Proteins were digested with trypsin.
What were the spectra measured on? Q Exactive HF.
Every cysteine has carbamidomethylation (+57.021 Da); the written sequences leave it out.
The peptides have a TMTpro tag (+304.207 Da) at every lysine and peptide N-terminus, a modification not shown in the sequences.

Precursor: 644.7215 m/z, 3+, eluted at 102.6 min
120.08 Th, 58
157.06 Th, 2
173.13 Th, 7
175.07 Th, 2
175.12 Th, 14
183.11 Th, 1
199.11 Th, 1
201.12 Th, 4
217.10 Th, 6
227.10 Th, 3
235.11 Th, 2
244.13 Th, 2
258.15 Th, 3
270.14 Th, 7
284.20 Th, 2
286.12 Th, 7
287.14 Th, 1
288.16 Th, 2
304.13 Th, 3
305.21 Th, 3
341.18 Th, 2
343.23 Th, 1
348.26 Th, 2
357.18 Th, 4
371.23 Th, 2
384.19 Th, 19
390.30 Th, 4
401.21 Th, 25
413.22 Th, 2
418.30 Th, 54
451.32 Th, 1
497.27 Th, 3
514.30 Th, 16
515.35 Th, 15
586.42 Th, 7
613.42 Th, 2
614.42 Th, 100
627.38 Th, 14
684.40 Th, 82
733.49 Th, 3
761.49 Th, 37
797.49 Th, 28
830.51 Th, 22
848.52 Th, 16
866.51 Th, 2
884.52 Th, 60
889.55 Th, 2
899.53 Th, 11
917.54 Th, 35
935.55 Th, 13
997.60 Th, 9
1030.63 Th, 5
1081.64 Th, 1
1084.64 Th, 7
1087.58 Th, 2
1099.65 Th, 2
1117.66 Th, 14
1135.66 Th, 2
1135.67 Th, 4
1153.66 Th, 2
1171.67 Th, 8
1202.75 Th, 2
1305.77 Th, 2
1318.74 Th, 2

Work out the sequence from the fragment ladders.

A precursor at m/z 644.7215 with charge 3+ means a neutral mass of 1931.143 Da.

Reading from the C-terminal end, the y series starts at water plus a proton (19.018):
y1 175.12: +156.10 = R
y3 401.21: +226.09 = a gap (could be E + P, in either order)
y4 514.30: +113.09 = L/I
y5 627.38: +113.08 = L/I
y6 684.40: +57.02 = G
y7 797.49: +113.09 = L/I
y8 884.52: +87.03 = S
y9 997.60: +113.08 = L/I
y10 1084.64: +87.04 = S
y11 1171.67: +87.03 = S
y12 1318.74: +147.07 = F
Taking the last y ion from MH+ leaves 613.41 = a gap that this step does not resolve

We read the b series from the N-terminus, starting from a proton (1.007):
b1 418.30: +417.29 = L/I with the terminal +304.21
b2 515.35: +97.05 = P
b3 614.42: +99.07 = V
b4 761.49: +147.07 = F
b5 848.52: +87.03 = S
b6 935.55: +87.03 = S
b8 1135.67: +200.12 = a gap (could be L/I + S, or T + V, in either order)
b10 1305.77: +170.10 = a gap (could be A + V, or G + L/I, in either order)

Result: LPVFSSLSLGLL<gap 226.09>R, incomplete where a mass is shown. L = Leu or Ile.

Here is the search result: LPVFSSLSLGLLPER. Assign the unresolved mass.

226.09: PE, 226.095 by calculation
Whole peptide: calculated 1931.142 Da, measured 1931.143.

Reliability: firm, 99%
Fragment assignments: 175.12 is y1 +R, 401.21 is y3 +PE, 514.30 is y4 +L, 627.38 is y5 +L, 684.40 is y6 +G, 797.49 is y7 +L, 884.52 is y8 +S, 997.60 is y9 +L, 1084.64 is y10 +S, 1171.67 is y11 +S, 1318.74 is y12 +F, 418.30 is b1 +L, 515.35 is b2 +P, 614.42 is b3 +V, 761.49 is b4 +F, 848.52 is b5 +S, 935.55 is b6 +S, 1135.67 is b8 +LS, 1305.77 is b10 +LG, 287.14 is y2-NH3, 384.19 is y3-NH3, 497.27 is y4-NH3, 866.51 is y8-H2O, 1153.66 is y11-H2O, 830.51 is b5-H2O, 917.54 is b6-H2O, 1030.63 is b7-H2O, 1117.66 is b8-H2O, 390.30 is a1, 586.42 is a3, 733.49 is a4, 157.06 is int(SS-H2O), 173.13 is int(SL-CO), 175.07 is int(SS), 183.11 is int(SL-H2O), 199.11 is int(PE-CO), 201.12 is int(SL), 217.10 is int(FS-H2O), 227.10 is int(PE), 235.11 is int(FS), 258.15 is int(SLG), 270.14 is int(SSL-H2O), 284.20 is int(LGL), 288.16 is int(SSL), 371.23 is int(LSLG), 120.08 is Imm-F, 305.21 is whole tag